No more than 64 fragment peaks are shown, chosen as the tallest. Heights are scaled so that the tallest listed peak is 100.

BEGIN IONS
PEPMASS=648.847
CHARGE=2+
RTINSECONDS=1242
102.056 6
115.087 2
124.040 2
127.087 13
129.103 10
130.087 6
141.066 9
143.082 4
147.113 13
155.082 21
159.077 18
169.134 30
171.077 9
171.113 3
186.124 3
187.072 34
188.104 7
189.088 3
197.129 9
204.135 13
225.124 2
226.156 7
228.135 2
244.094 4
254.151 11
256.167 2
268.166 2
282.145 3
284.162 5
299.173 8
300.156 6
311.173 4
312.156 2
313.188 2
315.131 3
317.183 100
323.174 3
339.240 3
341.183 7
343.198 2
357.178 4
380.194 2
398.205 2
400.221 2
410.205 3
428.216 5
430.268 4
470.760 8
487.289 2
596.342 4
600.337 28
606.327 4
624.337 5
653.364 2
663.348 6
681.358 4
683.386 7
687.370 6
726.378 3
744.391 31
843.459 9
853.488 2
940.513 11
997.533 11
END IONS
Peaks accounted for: 147.113 = y1; 204.135 = y2; 317.183 = y3; 430.268 = y4; 487.289 = y5; 600.337 = y6; 687.370 = y7; 744.391 = y8; 843.459 = y9; 940.513 = y10; 470.760 = y10^2; 997.533 = y11; 187.072 = b2; 300.156 = b3; 357.178 = b4; 129.103 = y1-H2O; 130.087 = y1-NH3; 186.124 = y2-H2O; 299.173 = y3-H2O; 726.378 = y8-H2O; 282.145 = b3-H2O; 159.077 = a2; 127.087 = int. GP-CO; 143.082 = int. P[Oxidation]G-CO; 155.082 = int. GP; 169.134 = int. PV-CO; 171.077 = int. P[Oxidation]G; 171.113 = int. LG; 197.129 = int. PV; 254.151 = int. GPV; 268.166 = int. LGP; 284.162 = int. P[Oxidation]GL; 311.173 = int. GPVG; 315.131 = int. GSP[Oxidation]G; 341.183 = int. PVGS; 102.056 = immonium E
Best match: GELGPVGSP[Oxidation]GLP[Oxidation]GK
Match confidence: very likely
Chemical formula: C56H93N15O20
Theoretical neutral mass: 1295.6721 Da
Bond coverage: 12 of 13
Protein match: Collagen alpha-1(IX) chain (COL9A1, P20849)
Observed mass: 1295.679 Da

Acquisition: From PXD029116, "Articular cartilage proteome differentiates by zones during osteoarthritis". Derived from Homo sapiens. Sample details: material: articular cartilage; extract: middle zone. Proteins were proteolysed with trypsin. MS instrument: Q Exactive.